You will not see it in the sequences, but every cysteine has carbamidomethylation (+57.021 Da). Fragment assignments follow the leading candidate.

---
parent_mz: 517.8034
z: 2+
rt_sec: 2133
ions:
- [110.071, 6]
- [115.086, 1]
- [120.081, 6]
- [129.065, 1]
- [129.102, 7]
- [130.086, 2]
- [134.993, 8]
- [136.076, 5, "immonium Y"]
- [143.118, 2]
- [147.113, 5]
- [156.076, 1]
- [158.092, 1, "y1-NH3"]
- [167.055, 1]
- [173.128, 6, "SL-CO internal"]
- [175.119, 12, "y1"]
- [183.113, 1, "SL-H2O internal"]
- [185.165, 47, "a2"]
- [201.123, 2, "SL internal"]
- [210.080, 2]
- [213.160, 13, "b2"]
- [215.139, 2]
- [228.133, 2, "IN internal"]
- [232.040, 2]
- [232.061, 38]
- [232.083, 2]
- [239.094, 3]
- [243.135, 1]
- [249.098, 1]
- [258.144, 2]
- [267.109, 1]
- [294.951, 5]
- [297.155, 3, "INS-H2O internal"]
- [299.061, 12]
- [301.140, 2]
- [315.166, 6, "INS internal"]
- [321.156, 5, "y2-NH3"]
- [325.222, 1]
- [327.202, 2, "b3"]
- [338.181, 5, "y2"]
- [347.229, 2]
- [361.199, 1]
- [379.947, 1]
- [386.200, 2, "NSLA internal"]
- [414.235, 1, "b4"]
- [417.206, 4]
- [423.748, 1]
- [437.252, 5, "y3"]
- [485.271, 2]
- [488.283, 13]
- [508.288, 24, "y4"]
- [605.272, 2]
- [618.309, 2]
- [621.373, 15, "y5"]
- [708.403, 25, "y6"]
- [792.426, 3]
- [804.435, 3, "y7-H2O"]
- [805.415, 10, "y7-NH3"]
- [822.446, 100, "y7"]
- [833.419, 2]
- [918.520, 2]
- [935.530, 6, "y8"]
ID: VINSLAVYR (prob. 99%)
PTMs: none | Formula: C47H79N13O13 | Theoretical neutral mass: 1033.5920 Da | Error: +0.2 ppm | Matched intensity: 67% | Precursor neutral mass: 1033.592 Da

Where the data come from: Organism: Homo sapiens. The fragmentation method was HCD.